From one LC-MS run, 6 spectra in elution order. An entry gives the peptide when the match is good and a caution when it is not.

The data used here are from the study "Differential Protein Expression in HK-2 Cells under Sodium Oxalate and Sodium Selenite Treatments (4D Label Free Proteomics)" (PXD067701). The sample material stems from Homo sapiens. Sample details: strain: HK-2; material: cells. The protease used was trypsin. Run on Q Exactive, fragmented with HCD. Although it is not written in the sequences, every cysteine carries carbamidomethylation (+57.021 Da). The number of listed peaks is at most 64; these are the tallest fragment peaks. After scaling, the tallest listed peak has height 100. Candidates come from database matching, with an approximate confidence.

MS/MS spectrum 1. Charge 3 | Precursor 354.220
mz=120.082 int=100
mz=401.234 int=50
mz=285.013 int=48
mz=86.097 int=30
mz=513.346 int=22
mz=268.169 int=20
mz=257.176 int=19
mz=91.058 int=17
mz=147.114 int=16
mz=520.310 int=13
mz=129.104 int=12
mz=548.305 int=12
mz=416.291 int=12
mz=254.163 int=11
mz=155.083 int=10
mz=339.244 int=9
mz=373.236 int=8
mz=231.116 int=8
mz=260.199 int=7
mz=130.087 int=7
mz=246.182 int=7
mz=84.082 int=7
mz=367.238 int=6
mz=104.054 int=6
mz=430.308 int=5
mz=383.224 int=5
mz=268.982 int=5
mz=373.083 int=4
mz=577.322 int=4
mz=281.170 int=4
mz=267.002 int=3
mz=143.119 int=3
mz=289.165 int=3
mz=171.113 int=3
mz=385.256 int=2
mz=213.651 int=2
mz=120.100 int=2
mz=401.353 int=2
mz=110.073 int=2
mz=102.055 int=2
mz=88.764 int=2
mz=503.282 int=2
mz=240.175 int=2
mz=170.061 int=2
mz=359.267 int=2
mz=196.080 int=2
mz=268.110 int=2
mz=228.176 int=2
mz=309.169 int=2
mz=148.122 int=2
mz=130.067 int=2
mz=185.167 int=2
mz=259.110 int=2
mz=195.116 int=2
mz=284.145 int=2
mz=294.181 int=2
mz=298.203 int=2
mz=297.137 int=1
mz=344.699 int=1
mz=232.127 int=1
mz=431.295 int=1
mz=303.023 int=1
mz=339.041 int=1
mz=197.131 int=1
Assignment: RPFFPGLVK, firm
Peak labels:
y1: 147.114
y2: 246.182
y3: 359.267
y4: 416.291
y5: 513.346
y5^2+: 257.176
b2: 254.163
b3: 401.234
b4: 548.305
y1-H2O: 129.104
y1-NH3: 130.087
b3-H2O: 383.224
a3: 373.236
a4: 520.310
int. GL-CO: 143.119
int. PG: 155.083
int. GL: 171.113
int. PGL: 268.169
int. PGLV: 367.238
immonium K-NH3: 84.082
immonium L/I: 86.097
immonium F: 120.082

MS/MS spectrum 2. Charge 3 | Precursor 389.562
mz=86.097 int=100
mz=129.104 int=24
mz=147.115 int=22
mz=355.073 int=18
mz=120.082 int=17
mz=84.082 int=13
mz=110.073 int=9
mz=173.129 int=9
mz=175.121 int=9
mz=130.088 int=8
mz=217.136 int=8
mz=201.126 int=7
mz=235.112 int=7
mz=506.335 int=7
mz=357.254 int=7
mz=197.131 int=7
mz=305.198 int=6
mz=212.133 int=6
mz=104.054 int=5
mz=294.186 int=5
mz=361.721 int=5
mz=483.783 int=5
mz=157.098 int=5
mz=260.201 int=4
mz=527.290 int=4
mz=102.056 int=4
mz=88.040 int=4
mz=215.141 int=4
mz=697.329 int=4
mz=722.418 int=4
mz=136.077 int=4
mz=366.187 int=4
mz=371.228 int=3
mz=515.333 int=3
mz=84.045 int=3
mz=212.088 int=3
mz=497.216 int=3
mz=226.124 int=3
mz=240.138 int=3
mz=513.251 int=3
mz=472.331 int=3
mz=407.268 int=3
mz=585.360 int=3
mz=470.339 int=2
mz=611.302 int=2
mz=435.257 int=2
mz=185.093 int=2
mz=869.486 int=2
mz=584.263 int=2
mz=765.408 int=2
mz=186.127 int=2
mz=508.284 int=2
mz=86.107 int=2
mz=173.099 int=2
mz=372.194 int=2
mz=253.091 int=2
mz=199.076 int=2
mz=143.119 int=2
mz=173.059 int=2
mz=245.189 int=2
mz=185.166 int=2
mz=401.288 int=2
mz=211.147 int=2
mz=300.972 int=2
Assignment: ISPFHDIPLK, firm
Peak labels:
y1: 147.115
y2: 260.201
y3: 357.254
y4: 470.339
y5: 585.360
y6: 722.418
y6^2+: 361.721
y7: 869.486
y7^2+: 435.257
y8^2+: 483.783
y9^2+: 527.290
b2: 201.126
b6: 697.329
y1-H2O: 129.104
y1-NH3: 130.088
a2: 173.129
int. SP-CO: 157.098
int. SP: 185.093
int. IP: 211.147
int. PFHD: 497.216
int. FHDI: 513.251
immonium K-NH3: 84.082
immonium L/I: 86.097
immonium D: 88.040
immonium H: 110.073
immonium F: 120.082

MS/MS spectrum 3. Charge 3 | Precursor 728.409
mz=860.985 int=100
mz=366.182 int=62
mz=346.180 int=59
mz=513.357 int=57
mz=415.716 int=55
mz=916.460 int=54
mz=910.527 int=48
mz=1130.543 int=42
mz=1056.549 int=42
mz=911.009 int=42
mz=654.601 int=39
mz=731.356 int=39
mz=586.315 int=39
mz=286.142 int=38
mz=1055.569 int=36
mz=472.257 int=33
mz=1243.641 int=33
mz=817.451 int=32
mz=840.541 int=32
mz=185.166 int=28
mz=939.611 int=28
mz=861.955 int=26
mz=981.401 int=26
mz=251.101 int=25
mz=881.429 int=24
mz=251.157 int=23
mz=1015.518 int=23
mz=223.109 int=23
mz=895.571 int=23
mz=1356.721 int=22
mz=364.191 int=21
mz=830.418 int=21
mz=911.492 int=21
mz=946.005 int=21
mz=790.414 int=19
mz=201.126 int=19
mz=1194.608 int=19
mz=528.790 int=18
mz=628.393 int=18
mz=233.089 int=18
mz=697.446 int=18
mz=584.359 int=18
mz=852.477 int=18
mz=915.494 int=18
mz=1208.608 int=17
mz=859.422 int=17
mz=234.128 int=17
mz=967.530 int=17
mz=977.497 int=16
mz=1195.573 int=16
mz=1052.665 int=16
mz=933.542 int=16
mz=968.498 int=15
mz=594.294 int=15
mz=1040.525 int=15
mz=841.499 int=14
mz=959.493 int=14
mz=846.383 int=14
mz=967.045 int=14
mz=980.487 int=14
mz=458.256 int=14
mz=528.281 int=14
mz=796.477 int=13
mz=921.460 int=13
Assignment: YSLVSGGTDNHLVLVDLRPK, good
Peak labels:
y4: 513.357
y5: 628.393
y7: 840.541
y8: 939.611
y9: 1052.665
y15^2+: 817.451
y16^2+: 860.985
y17^2+: 910.527
y18^2+: 967.045
b2: 251.101
b3: 364.191
y16-NH3^2+: 852.477
b2-H2O: 233.089
b3-H2O: 346.180
a2: 223.109

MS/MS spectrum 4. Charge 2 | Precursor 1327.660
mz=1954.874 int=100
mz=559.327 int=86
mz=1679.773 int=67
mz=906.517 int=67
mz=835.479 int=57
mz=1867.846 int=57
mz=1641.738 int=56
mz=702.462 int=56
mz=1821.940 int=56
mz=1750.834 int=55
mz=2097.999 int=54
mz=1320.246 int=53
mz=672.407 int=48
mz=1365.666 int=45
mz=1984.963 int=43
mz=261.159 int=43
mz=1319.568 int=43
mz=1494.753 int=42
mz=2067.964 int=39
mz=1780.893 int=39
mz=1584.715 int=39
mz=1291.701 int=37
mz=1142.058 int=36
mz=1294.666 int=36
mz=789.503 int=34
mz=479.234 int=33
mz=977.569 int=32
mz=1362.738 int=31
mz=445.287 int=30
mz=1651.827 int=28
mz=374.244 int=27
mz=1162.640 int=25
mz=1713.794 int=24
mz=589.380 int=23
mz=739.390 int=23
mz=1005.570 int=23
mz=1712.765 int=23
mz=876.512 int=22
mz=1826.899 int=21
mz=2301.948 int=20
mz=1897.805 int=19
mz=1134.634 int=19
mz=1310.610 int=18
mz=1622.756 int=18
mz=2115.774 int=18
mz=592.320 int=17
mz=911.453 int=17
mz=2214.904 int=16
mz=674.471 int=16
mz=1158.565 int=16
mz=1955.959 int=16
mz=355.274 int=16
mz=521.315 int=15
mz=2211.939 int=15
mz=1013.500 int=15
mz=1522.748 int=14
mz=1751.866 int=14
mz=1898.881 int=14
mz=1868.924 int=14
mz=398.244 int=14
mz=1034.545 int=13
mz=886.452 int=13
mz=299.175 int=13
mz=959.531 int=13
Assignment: TGPGILSMANAGPNTNGSQFFICTAK, tentative
Peak labels:
y4: 479.234
y5: 592.320
y6: 739.390
y7: 886.452
y10: 1158.565
y15: 1641.738
b11: 1013.500
b6-H2O: 521.315
b15-NH3: 1365.666
b18-H2O: 1622.756
b19-H2O: 1750.834
b20-NH3: 1898.881

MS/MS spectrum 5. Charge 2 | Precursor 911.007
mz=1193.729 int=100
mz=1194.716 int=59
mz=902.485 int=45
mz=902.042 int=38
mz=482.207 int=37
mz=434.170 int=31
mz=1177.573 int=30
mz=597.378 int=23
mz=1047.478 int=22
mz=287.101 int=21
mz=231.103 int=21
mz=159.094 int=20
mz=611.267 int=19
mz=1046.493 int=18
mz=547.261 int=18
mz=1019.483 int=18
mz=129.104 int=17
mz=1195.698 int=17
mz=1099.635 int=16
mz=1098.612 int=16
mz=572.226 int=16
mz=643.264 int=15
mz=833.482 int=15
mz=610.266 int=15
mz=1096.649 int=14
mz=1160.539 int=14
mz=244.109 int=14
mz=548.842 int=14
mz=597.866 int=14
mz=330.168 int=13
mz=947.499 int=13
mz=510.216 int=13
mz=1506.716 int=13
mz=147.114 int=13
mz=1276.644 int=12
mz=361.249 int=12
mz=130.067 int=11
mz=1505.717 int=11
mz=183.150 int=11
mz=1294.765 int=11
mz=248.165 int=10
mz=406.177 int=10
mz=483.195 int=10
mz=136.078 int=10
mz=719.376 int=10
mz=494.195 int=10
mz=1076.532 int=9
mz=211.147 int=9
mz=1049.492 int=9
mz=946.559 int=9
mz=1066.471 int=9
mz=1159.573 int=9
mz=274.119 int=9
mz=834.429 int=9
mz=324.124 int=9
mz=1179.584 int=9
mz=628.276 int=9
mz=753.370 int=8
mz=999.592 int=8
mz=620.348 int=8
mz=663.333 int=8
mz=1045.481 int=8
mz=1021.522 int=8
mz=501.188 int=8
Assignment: QPDWTPPPEVTLVLTK, good
Peak labels:
y1: 147.114
y2: 248.165
y3: 361.249
y9: 999.592
y10: 1096.649
y10^2+: 548.842
y11: 1193.729
y11^2+: 597.378
y12: 1294.765
b5: 628.276
y1-H2O: 129.104
b3-NH3: 324.124
b5-H2O: 610.266
precursor-NH3^2+: 902.485
int. EVT: 330.168
immonium W: 159.094

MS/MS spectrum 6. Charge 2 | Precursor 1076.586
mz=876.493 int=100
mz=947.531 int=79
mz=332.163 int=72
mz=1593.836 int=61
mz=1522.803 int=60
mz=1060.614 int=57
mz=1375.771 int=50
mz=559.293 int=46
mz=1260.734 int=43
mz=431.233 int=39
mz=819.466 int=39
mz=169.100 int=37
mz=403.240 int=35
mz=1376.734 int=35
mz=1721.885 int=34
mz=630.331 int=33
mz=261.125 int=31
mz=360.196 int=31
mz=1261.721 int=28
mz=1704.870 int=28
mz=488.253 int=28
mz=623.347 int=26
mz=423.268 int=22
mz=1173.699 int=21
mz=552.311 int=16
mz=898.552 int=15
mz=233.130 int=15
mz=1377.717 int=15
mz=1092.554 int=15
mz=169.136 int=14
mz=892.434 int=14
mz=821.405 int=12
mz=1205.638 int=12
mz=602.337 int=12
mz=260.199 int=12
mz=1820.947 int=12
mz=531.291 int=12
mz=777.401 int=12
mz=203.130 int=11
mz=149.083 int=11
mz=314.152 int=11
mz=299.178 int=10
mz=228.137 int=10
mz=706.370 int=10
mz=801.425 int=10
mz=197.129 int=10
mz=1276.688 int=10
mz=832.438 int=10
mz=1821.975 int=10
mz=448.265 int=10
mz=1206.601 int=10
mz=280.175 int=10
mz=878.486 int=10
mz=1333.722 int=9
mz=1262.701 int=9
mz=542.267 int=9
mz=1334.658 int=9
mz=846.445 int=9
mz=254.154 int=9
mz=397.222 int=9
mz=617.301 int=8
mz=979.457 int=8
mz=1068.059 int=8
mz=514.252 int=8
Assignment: APYVQAFDSLLAGPVAEYLK, firm
Peak labels:
y2: 260.199
y3: 423.268
y4: 552.311
y5: 623.347
y7: 819.466
y8: 876.493
y9: 947.531
y10: 1060.614
y11: 1173.699
y12: 1260.734
y13: 1375.771
y14: 1522.803
y15: 1593.836
b2: 169.100
b3: 332.163
b4: 431.233
b5: 559.293
b6: 630.331
b7: 777.401
b8: 892.434
b9: 979.457
b10: 1092.554
b11: 1205.638
b12: 1276.688
y16-NH3: 1704.870
b3-H2O: 314.152
b5-NH3: 542.267
a4: 403.240
a6: 602.337
precursor-NH3^2+: 1068.059
int. PV-CO: 169.136
int. PV: 197.129
int. VQ: 228.137
int. PY-CO: 233.130
int. GPV: 254.154
int. PY: 261.125
int. PYV: 360.196
int. PYVQ: 488.253